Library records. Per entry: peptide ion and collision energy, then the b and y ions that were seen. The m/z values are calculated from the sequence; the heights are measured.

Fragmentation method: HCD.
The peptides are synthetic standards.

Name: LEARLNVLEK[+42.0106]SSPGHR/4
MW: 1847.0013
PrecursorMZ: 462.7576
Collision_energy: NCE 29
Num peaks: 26
175.119 15 y1
233.630 29 y4 2+
243.134 18 b2
277.146 10 y5 2+
312.178 5 y2
320.662 2 y6 2+
349.203 6 b6 2+
369.199 13 y3
398.737 7 b7 2+
405.714 13 y7 2+
455.279 7 b8 2+
466.252 100 y4
470.236 6 y8 2+
519.801 4 b9 2+
526.778 10 y9 2+
535.966 11 y14 3+
553.284 34 y5
578.980 8 y15 3+
583.356 3 b5
640.316 50 y6
697.399 16 b6
796.468 39 b7
810.422 17 y7
909.552 8 b8
939.464 11 y8
1038.594 6 b9

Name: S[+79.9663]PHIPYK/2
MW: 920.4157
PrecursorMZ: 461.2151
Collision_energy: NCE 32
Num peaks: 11
147.113 100 y1
265.058 3 b2
310.176 54 y2
329.190 24 y5 2+
377.716 27 y6 2+
402.117 13 b3
407.229 71 y3
515.201 14 b4
520.313 62 y4
657.372 11 y5
754.425 3 y6

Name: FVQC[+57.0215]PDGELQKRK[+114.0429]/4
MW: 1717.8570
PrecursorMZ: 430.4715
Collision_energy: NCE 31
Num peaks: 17
131.081 4 y1 2+
247.144 31 b2
261.156 6 y1
375.203 50 b3
393.751 29 y5 2+
395.551 19 y9 3+
417.257 11 y2
458.272 28 y6 2+
486.783 100 y7 2+
535.233 11 b4
544.296 63 y8 2+
592.823 100 y9 2+
672.838 13 y10 2+
673.410 30 y4
786.494 16 y5
972.559 8 y7
1087.585 5 y8

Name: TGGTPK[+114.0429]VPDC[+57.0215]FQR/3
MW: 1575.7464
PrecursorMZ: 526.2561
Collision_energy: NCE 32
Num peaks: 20
159.076 18 b2
175.119 6 y1
216.098 13 b3
303.178 3 y2
317.146 13 b4
328.672 1 b6 2+
411.682 32 y6 2+
450.246 6 y3
461.216 1 y7 2+
582.285 2 y8 2+
610.277 30 y4
630.811 54 y9 2+
656.336 8 b6
681.335 2 y10 2+
725.304 21 y5
755.405 5 b7
822.356 100 y6
921.425 15 y7
1163.563 2 y8
1260.615 1 y9

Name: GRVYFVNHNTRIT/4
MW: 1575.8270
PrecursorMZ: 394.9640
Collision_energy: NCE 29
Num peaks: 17
120.066 19 y1
214.130 66 b2
313.198 84 b3
367.865 2 y9 3+
371.204 60 y6 2+
389.251 5 y3
418.724 3 b7 2+
428.225 90 y7 2+
476.262 100 b4
477.759 72 y8 2+
490.298 22 y4
551.294 75 y9 2+
604.341 64 y5
623.330 27 b5
632.825 3 y10 2+
741.400 32 y6
855.443 22 y7

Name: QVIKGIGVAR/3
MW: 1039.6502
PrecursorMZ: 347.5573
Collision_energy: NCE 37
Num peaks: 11
173.116 1 y3 2+
175.119 59 y1
228.134 10 b2
246.156 48 y2
345.224 15 y3
350.727 4 y7 2+
402.246 100 y4
515.330 10 y5
526.335 2 b5
572.352 57 y6
700.446 11 y7

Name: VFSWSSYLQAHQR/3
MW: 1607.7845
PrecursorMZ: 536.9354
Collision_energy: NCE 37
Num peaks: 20
175.119 19 y1
220.622 2 y3 2+
247.144 28 b2
256.140 1 y4 2+
303.178 27 y2
334.176 7 b3
376.712 9 y6 2+
440.236 37 y3
458.243 11 y7 2+
501.759 9 y8 2+
511.274 59 y4
545.275 20 y9 2+
638.315 5 y10 2+
639.332 77 y5
681.831 6 y11 2+
752.416 65 y6
915.480 41 y7
1002.512 50 y8
1089.544 100 y9
1275.623 2 y10

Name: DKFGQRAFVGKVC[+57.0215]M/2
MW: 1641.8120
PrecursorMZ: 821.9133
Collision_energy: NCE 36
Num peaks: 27
150.058 5 y1
244.129 17 b2
310.089 100 y2
391.198 13 b3
409.157 11 y3
448.219 2 b4
475.746 4 b8 2+
525.280 8 b9 2+
537.252 6 y4
553.791 4 b10 2+
576.278 3 b5
594.274 15 y5
617.838 35 b11 2+
667.372 54 b12 2+
700.352 4 y12 2+
732.379 9 b6
747.388 12 b13 2+
764.400 5 y13 2+
803.416 7 b7
950.484 15 b8
1049.553 22 b9
1067.549 3 y9
1106.574 18 b10
1234.669 25 b11
1252.629 8 y11
1333.738 8 b12
1399.697 4 y12